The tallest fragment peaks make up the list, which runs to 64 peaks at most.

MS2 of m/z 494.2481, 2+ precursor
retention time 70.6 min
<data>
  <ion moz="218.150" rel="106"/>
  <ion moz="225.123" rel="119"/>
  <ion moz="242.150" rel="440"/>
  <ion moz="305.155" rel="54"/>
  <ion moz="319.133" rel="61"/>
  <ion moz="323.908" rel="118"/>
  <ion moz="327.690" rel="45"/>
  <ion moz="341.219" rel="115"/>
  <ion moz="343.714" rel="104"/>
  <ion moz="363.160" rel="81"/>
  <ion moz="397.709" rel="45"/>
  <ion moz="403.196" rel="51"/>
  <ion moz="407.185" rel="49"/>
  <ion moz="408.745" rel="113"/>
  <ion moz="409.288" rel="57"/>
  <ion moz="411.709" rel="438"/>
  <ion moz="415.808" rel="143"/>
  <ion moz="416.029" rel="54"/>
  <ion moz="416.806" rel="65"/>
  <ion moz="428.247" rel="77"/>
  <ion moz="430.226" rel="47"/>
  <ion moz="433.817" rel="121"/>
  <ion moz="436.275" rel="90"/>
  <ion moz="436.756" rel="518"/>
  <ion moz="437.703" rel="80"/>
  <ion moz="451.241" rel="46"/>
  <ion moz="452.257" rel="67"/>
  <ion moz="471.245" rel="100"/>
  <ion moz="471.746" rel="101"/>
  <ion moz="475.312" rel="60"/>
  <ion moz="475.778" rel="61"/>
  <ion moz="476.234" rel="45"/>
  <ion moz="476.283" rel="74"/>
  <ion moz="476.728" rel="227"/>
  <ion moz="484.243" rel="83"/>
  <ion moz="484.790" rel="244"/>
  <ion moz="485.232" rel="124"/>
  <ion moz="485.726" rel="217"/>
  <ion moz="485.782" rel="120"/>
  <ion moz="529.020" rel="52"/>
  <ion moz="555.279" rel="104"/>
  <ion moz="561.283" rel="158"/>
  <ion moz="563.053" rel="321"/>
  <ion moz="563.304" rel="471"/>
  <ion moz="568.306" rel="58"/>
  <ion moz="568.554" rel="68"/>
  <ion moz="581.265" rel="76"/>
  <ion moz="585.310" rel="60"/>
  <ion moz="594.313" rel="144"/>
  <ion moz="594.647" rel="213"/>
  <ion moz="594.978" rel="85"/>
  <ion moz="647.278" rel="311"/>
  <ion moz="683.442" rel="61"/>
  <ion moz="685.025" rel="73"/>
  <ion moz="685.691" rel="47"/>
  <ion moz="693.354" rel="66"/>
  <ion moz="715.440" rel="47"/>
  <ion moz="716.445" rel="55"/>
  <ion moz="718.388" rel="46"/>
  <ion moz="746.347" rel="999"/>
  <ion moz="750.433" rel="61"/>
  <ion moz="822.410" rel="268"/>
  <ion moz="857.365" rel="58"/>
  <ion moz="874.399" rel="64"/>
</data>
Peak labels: y5 (647.278) | y6 (746.347) | y7 (874.399) | y7++ (437.703) | b2 (242.150) | b3 (341.219) | b4 (428.247) | b7 (822.410) | b7++ (411.709) | y7-NH3 (857.365) | b2-NH3 (225.123) | b7-NH3++ (403.196) | precursor-NH3++ (485.726)
Hits:
#1 IQVSHQEF [99%]
Modifications: none
Calculated monoisotopic mass: 986.4821 Da
Mass error: -0.5 ppm
From protein: Programmed cell death 6-interacting protein (PDCD6IP, Q8WUM4)

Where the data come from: Derived from Homo sapiens. Experimental condition: material: peripheral blood mononuclear cells; clinical group: acute myeloid leukemia; extract: HLA-bound peptides (immunoprecipitation). Which protease was used? None; the peptides were measured undigested. Precursor fragmentation: CID.